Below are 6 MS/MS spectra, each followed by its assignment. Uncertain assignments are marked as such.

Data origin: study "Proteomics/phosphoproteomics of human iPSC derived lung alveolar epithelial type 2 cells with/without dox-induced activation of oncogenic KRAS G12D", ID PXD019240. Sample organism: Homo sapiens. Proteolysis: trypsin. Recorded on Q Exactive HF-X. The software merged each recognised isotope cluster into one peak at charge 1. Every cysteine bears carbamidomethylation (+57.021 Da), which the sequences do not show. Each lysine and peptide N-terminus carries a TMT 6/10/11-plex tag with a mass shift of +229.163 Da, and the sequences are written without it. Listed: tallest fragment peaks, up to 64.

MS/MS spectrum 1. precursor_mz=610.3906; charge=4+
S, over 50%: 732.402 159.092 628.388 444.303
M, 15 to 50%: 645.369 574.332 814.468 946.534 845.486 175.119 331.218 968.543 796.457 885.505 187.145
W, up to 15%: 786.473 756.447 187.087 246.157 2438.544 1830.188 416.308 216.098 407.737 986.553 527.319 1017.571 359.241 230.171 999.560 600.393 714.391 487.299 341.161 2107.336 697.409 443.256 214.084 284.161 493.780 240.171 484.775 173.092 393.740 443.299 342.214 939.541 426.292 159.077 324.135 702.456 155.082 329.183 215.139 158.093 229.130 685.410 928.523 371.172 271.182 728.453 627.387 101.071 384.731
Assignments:
Imm-Q: 101.071
y1-NH3: 158.093
y1: 175.119
y2-NH3: 229.130
intact tag: 230.171
y2: 246.157
b1: 331.218
prec: 2438.544
Peptide call: TGLAVLELQNKLPKAR - 30%

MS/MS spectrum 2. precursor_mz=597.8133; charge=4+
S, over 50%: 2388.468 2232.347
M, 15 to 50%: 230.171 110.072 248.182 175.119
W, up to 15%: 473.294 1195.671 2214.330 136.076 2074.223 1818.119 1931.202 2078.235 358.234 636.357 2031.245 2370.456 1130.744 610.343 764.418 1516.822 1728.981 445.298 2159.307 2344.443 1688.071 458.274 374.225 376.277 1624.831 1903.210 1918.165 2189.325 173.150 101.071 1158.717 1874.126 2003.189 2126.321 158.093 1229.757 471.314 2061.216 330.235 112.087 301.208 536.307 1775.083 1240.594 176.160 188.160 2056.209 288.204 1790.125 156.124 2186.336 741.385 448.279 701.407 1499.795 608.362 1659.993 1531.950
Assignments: no ion series assigned
Peptide call: unassigned

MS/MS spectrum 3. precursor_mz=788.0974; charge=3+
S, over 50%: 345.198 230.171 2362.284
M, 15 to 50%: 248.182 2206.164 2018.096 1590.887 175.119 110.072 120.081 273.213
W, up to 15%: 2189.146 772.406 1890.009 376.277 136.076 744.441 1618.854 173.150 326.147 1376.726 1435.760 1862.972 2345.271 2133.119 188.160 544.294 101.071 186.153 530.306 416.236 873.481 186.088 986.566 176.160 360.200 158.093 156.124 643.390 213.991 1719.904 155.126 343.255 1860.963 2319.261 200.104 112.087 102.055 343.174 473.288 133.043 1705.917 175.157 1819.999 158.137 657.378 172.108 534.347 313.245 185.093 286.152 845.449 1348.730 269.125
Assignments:
Imm-Q: 101.071
Imm-E: 102.055
Imm-R-NH3: 112.087
Imm-C(cam): 133.043
y1-NH3: 158.093
y1: 175.119
intact tag: 230.171
y2-NH3: 286.152
y3-NH3: 343.174
y3: 360.200
y4: 473.288
y5: 530.306
y6: 643.390
y7: 744.441
y8: 873.481
y9: 986.566
y12: 1590.887
y13: 1705.917
y16: 2018.096
Peptide call: NAQLDCSKLETLGIGQR selected as M+1 - 90%
Bond coverage: 11 of 16
Order not shown by the fragments: A2-L4, C6-K8, G15-Q16

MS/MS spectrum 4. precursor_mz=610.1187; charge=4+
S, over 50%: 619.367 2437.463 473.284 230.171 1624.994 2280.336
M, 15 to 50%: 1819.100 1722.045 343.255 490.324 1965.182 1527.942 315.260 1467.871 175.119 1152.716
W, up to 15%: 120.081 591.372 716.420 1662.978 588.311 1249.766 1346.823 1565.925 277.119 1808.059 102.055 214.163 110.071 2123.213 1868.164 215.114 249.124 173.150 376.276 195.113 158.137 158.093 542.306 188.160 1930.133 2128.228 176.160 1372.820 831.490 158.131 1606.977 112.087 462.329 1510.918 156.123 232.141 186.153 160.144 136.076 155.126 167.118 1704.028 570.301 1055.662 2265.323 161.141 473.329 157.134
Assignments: no ion series assigned
Peptide call: no reliable match

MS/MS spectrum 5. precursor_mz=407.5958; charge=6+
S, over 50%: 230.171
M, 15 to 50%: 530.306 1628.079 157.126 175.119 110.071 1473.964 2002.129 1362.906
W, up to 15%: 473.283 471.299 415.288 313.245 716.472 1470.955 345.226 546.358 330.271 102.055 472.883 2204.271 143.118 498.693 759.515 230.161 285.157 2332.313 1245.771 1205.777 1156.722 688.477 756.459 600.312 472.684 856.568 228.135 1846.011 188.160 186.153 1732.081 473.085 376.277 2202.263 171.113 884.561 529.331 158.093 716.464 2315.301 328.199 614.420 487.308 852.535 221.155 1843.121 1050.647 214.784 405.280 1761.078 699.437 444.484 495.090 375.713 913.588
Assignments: no ion series assigned
Peptide call: no reliable match

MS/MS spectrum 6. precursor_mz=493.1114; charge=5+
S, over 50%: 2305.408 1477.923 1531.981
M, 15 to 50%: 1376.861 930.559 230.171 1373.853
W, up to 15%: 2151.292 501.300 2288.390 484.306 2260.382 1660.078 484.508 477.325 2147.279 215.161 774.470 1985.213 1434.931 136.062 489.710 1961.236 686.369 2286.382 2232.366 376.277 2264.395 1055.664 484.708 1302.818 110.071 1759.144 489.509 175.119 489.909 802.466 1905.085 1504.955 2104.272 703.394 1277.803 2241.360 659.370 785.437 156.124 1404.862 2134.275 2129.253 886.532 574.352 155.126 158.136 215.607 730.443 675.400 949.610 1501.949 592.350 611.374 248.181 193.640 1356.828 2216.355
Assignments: no ion series assigned
Peptide call: none found